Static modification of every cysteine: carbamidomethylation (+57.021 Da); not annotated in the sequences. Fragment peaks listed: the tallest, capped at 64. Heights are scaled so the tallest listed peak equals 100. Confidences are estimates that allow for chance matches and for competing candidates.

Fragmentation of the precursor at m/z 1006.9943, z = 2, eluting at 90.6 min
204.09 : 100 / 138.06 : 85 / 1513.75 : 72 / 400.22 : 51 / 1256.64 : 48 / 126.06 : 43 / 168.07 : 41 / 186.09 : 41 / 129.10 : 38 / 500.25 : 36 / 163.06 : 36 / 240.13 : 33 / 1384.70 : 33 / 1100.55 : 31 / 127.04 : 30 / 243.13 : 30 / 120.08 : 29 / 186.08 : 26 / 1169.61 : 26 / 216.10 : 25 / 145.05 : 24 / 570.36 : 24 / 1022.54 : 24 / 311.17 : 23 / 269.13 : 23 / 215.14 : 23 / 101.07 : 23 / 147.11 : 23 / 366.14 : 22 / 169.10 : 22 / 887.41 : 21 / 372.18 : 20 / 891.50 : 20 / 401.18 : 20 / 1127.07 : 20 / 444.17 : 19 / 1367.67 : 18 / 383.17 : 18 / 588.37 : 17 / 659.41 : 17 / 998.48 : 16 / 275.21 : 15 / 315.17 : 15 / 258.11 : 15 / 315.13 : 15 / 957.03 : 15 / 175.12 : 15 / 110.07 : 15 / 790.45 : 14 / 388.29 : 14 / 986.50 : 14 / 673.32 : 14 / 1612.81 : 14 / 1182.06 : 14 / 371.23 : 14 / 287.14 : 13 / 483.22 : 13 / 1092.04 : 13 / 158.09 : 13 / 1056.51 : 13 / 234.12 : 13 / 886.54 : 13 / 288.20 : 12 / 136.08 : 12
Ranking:
  NATNVEQSFMTMAAEIKK (99%)
Calculated mass: 2011.9707 Da | Bonds covered: 15 of 17 | Organism: Homo sapiens | Neutral mass: 2011.974 Da
Marked peaks: 1513.75 -> y13 | 1256.64 -> y11 | 186.09 -> b2 | 129.10 -> y1-H2O | 500.25 -> b5 | 1384.70 -> y12 | 120.08 -> imm F | 1169.61 -> y10 | 570.36 -> y5-H2O | 1022.54 -> y9 | 269.13 -> b3-H2O | 101.07 -> imm Q | 147.11 -> y1 | 891.50 -> y8 | 401.18 -> b4 | 1367.67 -> y12-NH3 | 383.17 -> b4-H2O | 588.37 -> y5 | 659.41 -> y6 | 998.48 -> precursor-NH3^2 | 275.21 -> y2 | 315.17 -> int TNV | 790.45 -> y7 | 388.29 -> y3 | 1612.81 -> y14 | 371.23 -> int EIK | 287.14 -> b3 | 483.22 -> b5-NH3 | 158.09 -> a2

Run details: The biological material was derived from Homo sapiens. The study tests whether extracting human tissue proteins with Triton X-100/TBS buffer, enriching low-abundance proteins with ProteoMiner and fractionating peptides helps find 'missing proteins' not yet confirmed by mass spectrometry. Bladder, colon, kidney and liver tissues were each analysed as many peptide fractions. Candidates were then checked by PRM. Experimental condition: material: bladder tissue; method: LC-MS/MS, Q Exactive HF. enzyme=trypsin. MS/MS fragmentation: HCD.